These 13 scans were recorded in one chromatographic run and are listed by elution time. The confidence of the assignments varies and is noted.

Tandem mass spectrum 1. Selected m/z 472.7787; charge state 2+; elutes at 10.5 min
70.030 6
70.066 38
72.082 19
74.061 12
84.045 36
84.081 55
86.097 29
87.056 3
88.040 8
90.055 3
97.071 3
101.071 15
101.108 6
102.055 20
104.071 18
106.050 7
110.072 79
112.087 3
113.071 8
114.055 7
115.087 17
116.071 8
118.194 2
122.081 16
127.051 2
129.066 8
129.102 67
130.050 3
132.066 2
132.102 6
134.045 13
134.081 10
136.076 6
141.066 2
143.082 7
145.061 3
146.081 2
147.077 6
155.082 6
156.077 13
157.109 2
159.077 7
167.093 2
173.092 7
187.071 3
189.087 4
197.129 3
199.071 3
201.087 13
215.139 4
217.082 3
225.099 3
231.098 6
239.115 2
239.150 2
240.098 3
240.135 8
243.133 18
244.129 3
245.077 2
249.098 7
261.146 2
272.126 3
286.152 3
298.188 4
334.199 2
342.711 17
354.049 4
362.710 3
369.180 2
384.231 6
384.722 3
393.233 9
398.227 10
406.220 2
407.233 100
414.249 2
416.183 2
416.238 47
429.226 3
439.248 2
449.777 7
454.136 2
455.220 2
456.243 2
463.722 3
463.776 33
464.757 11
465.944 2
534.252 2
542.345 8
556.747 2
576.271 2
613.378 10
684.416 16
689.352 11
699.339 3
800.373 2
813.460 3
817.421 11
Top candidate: REKKAAEL
How sure: 90%
Bond coverage: 6 of 7; Organism: Homo sapiens
Ions assigned: 132.102 = y1, 261.146 = y2, 286.152 = b2, 414.249 = b3, 542.345 = b4, 613.378 = b5, 684.416 = b6, 342.711 = b6++, 813.460 = b7, 407.233 = b7++, 243.133 = y2-H2O, 298.188 = b5-H2O++, 334.199 = b6-NH3++, 398.227 = b7-H2O++, 463.776 = parent-H2O++, 272.126 = internal-AAE, 84.045 = imm E-H2O, 84.081 = imm K-NH3, 86.097 = imm L/I, 101.108 = imm K, 102.055 = imm E, 112.087 = imm R-NH3

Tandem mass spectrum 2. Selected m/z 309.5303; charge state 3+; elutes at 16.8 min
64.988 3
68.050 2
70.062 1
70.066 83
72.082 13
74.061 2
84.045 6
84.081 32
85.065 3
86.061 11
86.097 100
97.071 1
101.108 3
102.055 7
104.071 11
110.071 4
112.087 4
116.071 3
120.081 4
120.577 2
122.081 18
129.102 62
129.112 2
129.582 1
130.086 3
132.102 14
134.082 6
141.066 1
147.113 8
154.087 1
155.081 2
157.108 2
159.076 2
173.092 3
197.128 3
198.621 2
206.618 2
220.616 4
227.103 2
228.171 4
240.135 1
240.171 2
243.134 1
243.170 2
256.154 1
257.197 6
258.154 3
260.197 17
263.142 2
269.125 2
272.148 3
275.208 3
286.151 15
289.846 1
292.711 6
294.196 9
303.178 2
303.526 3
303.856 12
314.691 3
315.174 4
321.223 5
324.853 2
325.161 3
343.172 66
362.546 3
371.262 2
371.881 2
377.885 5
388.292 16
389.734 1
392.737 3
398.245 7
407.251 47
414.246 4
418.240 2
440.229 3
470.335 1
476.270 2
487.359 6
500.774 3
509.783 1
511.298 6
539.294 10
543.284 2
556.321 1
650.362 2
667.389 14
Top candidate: REGPKLVK
How sure: 50%
Not ruled out: REGPKVLK, probability 25%; other, probability 25%
These differ by one swap of neighbours.
Ions assigned (best match): 147.113 = y1, 74.061 = y1++, 487.359 = y4, 292.711 = y5++, 321.223 = y6++, 286.151 = b2, 343.172 = b3, 440.229 = b4, 220.616 = b4++, 129.102 = y1-H2O, 130.086 = y1-NH3, 228.171 = y2-H2O, 470.335 = y4-NH3, 269.125 = b2-NH3, 325.161 = b3-H2O, 129.112 = a1, 258.154 = a2, 315.174 = a3, 303.526 = parent-H2O+++, 303.856 = parent-NH3+++, 155.081 = internal-GP, 70.066 = imm P, 72.082 = imm V, 84.045 = imm E-H2O, 84.081 = imm K-NH3, 86.097 = imm L/I, 101.108 = imm K, 102.055 = imm E, 112.087 = imm R-NH3

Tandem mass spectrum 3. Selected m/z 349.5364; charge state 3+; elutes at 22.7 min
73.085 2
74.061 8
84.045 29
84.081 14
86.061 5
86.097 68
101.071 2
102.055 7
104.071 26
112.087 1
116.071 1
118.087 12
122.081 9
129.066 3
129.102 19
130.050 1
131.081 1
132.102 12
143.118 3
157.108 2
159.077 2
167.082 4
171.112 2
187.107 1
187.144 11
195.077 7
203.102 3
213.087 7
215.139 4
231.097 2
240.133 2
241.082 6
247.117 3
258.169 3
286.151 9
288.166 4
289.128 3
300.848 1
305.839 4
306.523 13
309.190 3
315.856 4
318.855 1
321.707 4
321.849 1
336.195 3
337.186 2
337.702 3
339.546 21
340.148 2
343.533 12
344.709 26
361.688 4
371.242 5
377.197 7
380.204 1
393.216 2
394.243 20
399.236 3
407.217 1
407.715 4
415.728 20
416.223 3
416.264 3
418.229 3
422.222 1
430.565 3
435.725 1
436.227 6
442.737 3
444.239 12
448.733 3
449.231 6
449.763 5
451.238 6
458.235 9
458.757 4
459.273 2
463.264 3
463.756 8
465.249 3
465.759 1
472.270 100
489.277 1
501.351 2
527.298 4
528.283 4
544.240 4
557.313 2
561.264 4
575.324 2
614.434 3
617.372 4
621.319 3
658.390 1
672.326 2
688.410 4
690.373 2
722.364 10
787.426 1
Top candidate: no peptide assigned

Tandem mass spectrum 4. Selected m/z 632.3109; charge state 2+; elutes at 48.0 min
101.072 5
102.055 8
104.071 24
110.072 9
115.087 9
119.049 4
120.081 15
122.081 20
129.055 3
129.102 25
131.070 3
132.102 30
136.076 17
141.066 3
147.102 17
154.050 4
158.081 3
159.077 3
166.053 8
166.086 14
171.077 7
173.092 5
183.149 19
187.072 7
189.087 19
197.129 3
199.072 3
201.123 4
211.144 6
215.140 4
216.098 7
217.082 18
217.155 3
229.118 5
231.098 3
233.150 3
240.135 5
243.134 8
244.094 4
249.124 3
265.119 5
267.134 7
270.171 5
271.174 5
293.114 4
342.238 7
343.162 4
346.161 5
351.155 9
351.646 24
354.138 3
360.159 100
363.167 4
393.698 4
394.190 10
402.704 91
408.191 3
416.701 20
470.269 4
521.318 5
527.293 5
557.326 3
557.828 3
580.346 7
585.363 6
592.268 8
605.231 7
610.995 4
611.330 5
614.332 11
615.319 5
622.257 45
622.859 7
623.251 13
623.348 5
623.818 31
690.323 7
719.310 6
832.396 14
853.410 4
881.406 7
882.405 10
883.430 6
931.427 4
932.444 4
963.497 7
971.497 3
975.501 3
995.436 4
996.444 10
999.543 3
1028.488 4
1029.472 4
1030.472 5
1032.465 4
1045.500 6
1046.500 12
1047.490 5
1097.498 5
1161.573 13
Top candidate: no confident match

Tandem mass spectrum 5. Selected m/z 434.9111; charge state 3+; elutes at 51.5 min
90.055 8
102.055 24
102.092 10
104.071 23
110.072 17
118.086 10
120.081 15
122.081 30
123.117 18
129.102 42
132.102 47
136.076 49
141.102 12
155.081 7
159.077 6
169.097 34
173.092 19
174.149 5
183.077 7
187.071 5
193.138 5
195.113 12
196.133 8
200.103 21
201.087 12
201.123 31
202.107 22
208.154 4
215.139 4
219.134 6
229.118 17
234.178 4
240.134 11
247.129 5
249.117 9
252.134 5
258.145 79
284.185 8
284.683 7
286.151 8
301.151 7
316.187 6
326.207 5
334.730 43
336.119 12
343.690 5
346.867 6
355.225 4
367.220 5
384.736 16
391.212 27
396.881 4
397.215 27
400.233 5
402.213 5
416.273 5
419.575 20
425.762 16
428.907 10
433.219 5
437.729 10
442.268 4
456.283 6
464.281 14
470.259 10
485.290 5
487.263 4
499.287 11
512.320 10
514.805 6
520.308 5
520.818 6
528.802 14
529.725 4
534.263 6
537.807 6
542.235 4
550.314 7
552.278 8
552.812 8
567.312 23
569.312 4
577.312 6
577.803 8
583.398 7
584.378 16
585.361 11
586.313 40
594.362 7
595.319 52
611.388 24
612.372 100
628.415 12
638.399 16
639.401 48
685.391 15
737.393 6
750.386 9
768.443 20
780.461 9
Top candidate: REFPRLKEDL
How sure: 90%
Bond coverage: 7 of 9; Organism: Homo sapiens
Ions assigned: 132.102 = y1, 247.129 = y2, 286.151 = b2, 433.219 = b3, 343.690 = b5++, 400.233 = b6++, 464.281 = b7++, 528.802 = b8++, 586.313 = b9++, 229.118 = y2-H2O, 577.312 = b9-H2O++, 577.803 = b9-NH3++, 428.907 = parent-H2O+++, 102.055 = imm E, 120.081 = imm F
Probable second peptide in the scan: KEALGIPAA (2+), giving 90.055 = y1, 258.145 = b2, 442.268 = b4, 499.287 = b5, 612.372 = b6, 780.461 = b8

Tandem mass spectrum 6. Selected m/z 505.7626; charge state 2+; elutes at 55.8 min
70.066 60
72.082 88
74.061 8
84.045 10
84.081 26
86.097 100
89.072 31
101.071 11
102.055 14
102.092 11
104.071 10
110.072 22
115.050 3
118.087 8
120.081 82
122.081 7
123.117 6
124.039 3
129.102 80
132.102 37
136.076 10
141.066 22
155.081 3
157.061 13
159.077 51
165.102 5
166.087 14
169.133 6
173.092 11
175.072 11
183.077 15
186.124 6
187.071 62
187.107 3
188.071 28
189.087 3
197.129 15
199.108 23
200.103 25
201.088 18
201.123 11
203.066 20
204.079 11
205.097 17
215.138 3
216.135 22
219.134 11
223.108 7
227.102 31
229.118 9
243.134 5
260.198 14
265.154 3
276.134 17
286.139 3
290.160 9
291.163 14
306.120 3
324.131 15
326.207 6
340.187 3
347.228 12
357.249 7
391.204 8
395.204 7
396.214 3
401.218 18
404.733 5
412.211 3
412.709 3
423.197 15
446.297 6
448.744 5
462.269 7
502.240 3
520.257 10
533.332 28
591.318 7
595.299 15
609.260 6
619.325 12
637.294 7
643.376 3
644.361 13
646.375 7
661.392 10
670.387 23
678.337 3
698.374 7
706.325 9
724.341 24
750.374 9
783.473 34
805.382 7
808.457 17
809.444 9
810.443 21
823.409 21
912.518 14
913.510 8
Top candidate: SDFQSVSKL
How sure: 99%
Bond coverage: 7 of 8; Organism: Homo sapiens
Ions assigned: 132.102 = y1, 260.198 = y2, 347.228 = y3, 446.297 = y4, 533.332 = y5, 661.392 = y6, 808.457 = y7, 404.733 = y7++, 203.066 = b2, 215.138 = y4-NH3++, 643.376 = y6-H2O, 644.361 = y6-NH3, 175.072 = a2, 72.082 = imm V, 84.045 = imm Q-NH3, 84.081 = imm K-NH3, 86.097 = imm L/I, 101.071 = imm Q, 120.081 = imm F

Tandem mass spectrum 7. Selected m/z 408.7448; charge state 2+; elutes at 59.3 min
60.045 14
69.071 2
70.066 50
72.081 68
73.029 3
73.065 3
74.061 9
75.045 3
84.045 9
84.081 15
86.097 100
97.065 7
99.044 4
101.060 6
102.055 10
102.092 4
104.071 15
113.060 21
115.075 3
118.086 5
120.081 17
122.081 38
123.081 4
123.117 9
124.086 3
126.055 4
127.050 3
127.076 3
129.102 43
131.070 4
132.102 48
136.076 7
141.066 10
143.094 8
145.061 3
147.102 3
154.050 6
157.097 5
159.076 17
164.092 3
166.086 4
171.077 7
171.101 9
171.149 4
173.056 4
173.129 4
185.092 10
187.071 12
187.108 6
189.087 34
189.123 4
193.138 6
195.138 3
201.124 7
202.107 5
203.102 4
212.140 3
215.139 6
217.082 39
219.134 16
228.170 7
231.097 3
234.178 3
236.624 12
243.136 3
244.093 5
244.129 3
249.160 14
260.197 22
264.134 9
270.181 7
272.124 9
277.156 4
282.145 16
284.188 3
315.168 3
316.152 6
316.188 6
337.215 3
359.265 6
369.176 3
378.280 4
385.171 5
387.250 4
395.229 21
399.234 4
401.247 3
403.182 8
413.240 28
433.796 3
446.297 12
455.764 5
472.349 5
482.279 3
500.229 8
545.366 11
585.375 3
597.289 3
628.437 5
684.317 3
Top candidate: GDVVSVKL
How sure: 95%
Bond coverage: 6 of 7; Organism: Homo sapiens
Ions assigned: 132.102 = y1, 260.197 = y2, 359.265 = y3, 446.297 = y4, 545.366 = y5, 173.056 = b2, 272.124 = b3, 215.139 = y4-NH3++, 145.061 = a2, 244.129 = a3, 60.045 = imm S, 72.081 = imm V, 84.081 = imm K-NH3, 86.097 = imm L/I

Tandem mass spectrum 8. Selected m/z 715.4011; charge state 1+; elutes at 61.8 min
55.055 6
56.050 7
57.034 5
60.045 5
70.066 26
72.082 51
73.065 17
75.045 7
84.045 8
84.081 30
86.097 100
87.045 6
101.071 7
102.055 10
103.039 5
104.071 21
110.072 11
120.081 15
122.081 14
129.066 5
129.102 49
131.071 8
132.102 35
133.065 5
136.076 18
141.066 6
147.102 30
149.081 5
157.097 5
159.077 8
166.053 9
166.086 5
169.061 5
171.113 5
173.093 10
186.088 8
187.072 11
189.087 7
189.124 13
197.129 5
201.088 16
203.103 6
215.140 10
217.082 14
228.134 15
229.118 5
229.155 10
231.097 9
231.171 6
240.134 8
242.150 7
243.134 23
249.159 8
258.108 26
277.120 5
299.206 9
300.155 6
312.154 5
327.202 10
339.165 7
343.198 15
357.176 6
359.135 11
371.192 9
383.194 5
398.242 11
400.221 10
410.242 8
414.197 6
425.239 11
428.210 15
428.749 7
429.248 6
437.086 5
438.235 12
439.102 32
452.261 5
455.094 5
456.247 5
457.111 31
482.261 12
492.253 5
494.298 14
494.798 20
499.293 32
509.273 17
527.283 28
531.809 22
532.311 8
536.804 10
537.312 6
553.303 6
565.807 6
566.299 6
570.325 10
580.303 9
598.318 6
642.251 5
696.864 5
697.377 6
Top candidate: AEGLGVAV
How sure: 75%
Not ruled out: AADVAVGL, probability 10%; EIQGVGI, probability 5%
Another sequence also explains some of the peaks.
Ions assigned (best match): 189.124 = y2, 201.088 = b2, 258.108 = b3, 371.192 = b4, 428.210 = b5, 527.283 = b6, 598.318 = b7, 171.113 = y2-H2O, 327.202 = y4-H2O, 509.273 = b6-H2O, 580.303 = b7-H2O, 173.093 = a2, 343.198 = a4, 400.221 = a5, 570.325 = a7, 697.377 = parent-H2O, 228.134 = internal-GLG, 300.155 = internal-EGL, 357.176 = internal-EGLG, 72.082 = imm V, 84.045 = imm E-H2O, 86.097 = imm L/I, 102.055 = imm E

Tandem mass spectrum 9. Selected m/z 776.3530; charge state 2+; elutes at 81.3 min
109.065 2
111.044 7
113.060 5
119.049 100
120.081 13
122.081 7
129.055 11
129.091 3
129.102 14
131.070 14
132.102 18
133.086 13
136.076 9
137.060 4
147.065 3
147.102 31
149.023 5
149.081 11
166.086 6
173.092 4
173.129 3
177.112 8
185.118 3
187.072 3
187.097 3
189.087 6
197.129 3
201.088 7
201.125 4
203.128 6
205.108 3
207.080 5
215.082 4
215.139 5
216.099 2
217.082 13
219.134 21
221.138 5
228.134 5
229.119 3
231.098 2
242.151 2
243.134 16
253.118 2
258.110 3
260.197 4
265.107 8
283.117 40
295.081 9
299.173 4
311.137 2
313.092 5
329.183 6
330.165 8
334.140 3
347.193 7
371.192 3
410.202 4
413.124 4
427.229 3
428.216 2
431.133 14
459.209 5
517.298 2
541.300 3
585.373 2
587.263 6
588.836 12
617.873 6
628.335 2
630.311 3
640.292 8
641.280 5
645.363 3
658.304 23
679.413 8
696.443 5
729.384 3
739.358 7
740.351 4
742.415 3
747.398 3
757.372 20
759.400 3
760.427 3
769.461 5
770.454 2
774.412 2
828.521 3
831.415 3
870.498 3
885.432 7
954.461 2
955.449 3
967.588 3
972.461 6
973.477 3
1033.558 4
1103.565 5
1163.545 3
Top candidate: no peptide assigned

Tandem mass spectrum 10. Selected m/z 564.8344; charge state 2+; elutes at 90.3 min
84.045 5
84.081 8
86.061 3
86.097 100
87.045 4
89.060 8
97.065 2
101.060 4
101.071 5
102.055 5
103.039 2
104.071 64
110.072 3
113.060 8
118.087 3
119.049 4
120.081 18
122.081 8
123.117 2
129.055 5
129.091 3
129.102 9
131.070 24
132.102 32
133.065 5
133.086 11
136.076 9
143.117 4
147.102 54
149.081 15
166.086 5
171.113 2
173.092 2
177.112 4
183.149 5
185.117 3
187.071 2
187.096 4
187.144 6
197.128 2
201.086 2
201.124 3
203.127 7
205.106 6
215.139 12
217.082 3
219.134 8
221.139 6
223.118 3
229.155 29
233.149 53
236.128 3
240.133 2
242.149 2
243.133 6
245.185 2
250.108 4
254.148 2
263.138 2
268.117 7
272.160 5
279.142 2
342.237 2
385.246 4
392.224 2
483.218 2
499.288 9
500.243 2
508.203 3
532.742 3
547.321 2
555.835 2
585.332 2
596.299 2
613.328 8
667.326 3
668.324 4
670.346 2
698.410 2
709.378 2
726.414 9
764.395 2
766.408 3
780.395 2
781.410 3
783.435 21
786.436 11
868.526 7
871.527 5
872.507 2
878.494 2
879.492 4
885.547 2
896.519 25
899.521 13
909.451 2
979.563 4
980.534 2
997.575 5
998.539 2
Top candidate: KENQILGITL
How sure: 98%
Bond coverage: 7 of 9; Organism: Homo sapiens
Ions assigned: 132.102 = y1, 233.149 = y2, 871.527 = y8, 500.243 = b4, 613.328 = b5, 726.414 = b6, 783.435 = b7, 392.224 = b7++, 896.519 = b8, 997.575 = b9, 499.288 = b9++, 215.139 = y2-H2O, 385.246 = y4-H2O, 240.133 = b2-H2O, 483.218 = b4-NH3, 596.299 = b5-NH3, 766.408 = b7-NH3, 879.492 = b8-NH3, 979.563 = b9-H2O, 980.534 = b9-NH3, 585.332 = a5, 868.526 = a8, 555.835 = parent-H2O++, 254.148 = internal-GIT-H2O, 272.160 = internal-GIT, 84.045 = imm E-H2O, 84.081 = imm K-NH3, 86.097 = imm L/I, 101.071 = imm Q, 102.055 = imm E

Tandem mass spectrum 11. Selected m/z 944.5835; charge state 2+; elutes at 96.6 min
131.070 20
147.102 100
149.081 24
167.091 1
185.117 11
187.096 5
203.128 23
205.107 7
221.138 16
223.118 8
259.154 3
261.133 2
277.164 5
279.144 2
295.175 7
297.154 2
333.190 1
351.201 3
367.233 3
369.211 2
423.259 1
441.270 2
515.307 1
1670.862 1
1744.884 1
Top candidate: unknown

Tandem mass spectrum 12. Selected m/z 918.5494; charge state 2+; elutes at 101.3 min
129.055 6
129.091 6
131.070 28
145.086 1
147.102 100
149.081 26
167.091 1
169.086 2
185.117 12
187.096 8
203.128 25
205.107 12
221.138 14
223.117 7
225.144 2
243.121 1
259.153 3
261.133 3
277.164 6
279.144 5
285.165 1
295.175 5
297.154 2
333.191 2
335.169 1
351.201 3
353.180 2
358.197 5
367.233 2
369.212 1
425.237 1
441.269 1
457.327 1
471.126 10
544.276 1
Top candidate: unidentified

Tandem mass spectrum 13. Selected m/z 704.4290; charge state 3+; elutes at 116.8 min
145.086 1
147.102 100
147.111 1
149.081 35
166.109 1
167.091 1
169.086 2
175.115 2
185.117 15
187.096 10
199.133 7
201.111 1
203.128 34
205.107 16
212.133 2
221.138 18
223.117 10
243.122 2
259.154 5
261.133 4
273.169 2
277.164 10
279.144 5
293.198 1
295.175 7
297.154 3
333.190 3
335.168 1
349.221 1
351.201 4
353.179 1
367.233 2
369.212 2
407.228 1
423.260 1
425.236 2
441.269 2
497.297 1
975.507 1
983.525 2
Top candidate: none found

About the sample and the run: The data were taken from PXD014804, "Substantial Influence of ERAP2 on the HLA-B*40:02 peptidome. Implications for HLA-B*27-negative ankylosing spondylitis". Material from Homo sapiens was analysed. The sample: strain: HMy2.C1R transfected with HLA-B*40:02; material: B lymphoblastoid cells; extract: HLA class I-bound peptides (W6/32 immunoaffinity, acid elution). The peptides were not produced by a protease digestion step. The mass spectrometer used was Q Exactive, with HCD as the fragmentation method.